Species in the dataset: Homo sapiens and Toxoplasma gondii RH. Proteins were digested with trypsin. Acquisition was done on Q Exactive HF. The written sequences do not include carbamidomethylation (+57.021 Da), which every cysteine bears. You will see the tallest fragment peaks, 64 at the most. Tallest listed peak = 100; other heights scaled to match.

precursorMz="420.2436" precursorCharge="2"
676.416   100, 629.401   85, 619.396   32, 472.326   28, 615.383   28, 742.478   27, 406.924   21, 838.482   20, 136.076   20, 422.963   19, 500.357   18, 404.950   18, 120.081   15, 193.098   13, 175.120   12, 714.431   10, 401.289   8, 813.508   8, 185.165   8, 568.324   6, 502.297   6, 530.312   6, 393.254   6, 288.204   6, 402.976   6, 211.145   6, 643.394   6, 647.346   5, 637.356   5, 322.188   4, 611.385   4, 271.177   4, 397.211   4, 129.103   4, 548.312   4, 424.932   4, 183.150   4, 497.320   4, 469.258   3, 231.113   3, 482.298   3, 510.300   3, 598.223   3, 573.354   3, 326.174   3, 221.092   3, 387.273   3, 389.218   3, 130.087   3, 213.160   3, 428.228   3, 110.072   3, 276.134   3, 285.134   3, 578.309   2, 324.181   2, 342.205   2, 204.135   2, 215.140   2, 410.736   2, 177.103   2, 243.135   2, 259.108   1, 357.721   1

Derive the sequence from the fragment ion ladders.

For precursor m/z 420.2436 and charge 2+: neutral mass 838.473 Da.

y ions in order from the C-terminus, measured from water plus a proton (19.018):
y1 175.120: +156.102 = R
y2 288.204: +113.084 = L/I
y3 401.289: +113.085 = L/I
y4 472.326: +71.037 = A
y5 619.396: +147.070 = F
y6 676.416: +57.020 = G
Step from the final y ion to the whole peptide (MH+): 163.06 = Y

matched_peptide = YGFAILR; calculated_mass = 838.470 Da. Telling L from I takes more than these masses.

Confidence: strong, 95%
Ions assigned: 120.08 (imm. F) | 136.08 (imm. Y) | 175.12 (y1) | 193.10 (a2) | 221.09 (b2) | 271.18 (y2-NH3) | 276.13 (int. GFA) | 288.20 (y2) | 389.22 (int. GFAI) | 401.29 (y3) | 472.33 (y4) | 619.40 (y5) | 676.42 (y6)
Probably co-isolated: GYPEVALHFVK, charge 3, m/z 420.56; its peaks: 393.25 (y3) | 530.31 (y4) | 643.39 (y5) | 714.43 (y6)